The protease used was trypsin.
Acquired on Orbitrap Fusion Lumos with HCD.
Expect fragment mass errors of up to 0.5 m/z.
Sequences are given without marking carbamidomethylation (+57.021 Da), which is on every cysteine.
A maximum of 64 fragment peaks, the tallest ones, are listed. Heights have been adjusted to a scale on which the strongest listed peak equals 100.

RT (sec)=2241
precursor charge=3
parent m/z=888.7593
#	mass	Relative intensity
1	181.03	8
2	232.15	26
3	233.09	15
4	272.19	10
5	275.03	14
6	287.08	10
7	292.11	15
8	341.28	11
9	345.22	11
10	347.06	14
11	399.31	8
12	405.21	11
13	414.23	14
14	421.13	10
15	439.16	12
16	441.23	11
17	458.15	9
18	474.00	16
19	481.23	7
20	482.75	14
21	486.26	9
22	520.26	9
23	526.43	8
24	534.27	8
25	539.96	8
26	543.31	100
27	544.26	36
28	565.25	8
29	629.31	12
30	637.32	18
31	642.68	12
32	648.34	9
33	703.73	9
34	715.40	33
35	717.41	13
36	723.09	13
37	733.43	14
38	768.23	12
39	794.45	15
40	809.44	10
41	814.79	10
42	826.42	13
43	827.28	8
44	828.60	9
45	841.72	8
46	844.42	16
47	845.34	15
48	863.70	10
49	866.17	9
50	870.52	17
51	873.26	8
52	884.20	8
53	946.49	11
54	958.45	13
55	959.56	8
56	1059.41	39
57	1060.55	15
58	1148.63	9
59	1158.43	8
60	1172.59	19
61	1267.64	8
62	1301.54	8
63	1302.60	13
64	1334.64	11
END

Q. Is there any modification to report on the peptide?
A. No, nothing to report.

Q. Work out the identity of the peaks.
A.
232.15 y2 +GR
347.06 y3 +D
543.31 y5 +PV
272.19 y5²⁺
715.40 y7 +GD
844.42 y8 +E
958.45 y9 +N
1059.41 y10 +T
1172.59 y11 +L
1301.54 y12 +E
292.11 b2 +YQ
421.13 b3 +E
534.27 b4 +I
1148.63 b10
826.42 y8-H2O
946.49 b8-H2O
794.45 y15²⁺ or b14-H2O²⁺
544.26 y5 iso1
827.28 y8-H2O iso1
959.56 y9 iso1

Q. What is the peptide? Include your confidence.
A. YQEIDTITLAQSELTNEGDPVDGR (99%)

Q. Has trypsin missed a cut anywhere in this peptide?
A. It has none.

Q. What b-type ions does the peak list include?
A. b2, b3, b4 and b10.

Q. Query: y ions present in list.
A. y2, y3, y5, y7, y8, y9, y10, y11 and y12.

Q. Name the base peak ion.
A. mz=543.31; ion=y5; description=the last 5 residues (PVDGR), charge 1+